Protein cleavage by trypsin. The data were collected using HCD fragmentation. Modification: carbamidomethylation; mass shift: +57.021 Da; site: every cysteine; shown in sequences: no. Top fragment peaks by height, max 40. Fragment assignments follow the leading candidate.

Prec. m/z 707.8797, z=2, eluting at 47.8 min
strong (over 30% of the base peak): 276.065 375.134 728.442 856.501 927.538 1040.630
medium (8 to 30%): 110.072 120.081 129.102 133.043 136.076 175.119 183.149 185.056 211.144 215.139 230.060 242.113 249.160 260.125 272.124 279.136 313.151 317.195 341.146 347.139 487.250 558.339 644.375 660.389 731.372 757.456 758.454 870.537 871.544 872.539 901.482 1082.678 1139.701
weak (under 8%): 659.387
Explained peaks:
175.119: y1 +R
317.195: y3 +AA
558.339: y5 +IQ
728.442: y7 +GI
856.501: y8 +Q
927.538: y9 +A
1040.630: y10 +I
1139.701: y11 +V
276.065: b2 +CD
375.134: b3 +V
133.043: a1
347.139: a3
Leading candidate: CDVIAQGIIQAAR [99%]
Mods: only the fixed ones
Formula: C59H103N19O19S
Mass error: +3.5 ppm
Explained intensity: 60%
Bond coverage: 8 of 12
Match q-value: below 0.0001
Measured neutral mass: 1413.745 Da